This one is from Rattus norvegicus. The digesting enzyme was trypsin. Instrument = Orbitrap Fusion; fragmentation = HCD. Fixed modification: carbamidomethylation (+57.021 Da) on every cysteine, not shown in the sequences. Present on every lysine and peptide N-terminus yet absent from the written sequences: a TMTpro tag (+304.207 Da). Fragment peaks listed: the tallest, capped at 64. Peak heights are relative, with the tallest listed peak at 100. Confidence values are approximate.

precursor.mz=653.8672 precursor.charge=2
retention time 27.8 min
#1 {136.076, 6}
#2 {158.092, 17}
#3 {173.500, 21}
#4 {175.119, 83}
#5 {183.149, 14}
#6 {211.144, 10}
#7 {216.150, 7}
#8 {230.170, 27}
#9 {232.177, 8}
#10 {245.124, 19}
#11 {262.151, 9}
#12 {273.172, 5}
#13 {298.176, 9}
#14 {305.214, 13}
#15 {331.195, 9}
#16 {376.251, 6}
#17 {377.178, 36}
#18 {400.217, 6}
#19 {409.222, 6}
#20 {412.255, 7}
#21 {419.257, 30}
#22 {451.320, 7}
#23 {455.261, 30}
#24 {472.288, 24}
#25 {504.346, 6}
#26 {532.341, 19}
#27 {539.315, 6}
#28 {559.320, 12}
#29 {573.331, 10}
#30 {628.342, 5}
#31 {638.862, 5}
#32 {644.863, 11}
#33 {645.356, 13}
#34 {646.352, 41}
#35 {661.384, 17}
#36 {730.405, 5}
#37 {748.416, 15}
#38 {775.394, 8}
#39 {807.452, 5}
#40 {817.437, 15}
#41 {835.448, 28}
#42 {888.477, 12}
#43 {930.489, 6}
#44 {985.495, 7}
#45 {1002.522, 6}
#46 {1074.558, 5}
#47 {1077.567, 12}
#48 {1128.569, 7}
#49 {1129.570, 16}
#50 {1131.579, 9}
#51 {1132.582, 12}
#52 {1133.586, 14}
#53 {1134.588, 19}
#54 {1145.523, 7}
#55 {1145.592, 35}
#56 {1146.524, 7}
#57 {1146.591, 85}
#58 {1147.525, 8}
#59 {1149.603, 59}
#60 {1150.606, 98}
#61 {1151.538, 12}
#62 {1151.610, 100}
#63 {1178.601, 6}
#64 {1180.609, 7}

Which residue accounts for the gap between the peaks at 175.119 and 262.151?
The distance between the peaks is 87.032, which fits the residue mass of serine (S), 87.032.

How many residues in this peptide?
Peptide length = 9 residues.

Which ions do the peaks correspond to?
175.119 = y(1); 646.352 = y(6); 455.261 = y(4)-NH3; 419.257 = b(1); 835.448 = b(5); 472.288 = y(4); 532.341 = b(2); 245.124 = y(2)-NH3; 158.092 = y(1)-NH3; 661.384 = b(3); 817.437 = b(5)-H2O; 748.416 = b(4); 305.214 = whole tag; 645.356 = precursor-NH3 2+; 888.477 = y(8); 559.320 = y(5); 644.863 = precursor-H2O 2+; 298.176 = int(SPL); 262.151 = y(2); 775.394 = y(7); 504.346 = a(2); 730.405 = b(4)-H2O; 628.342 = y(6)-H2O; 807.452 = a(5)

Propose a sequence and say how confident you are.
* NLESSPLSR | high

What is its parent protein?
P-type phospholipid transporter (Abca1, A0A8I5ZLK5), residues 361 to 369.

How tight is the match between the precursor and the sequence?
Calculated m/z 653.8679 implies an error of -1.1 ppm.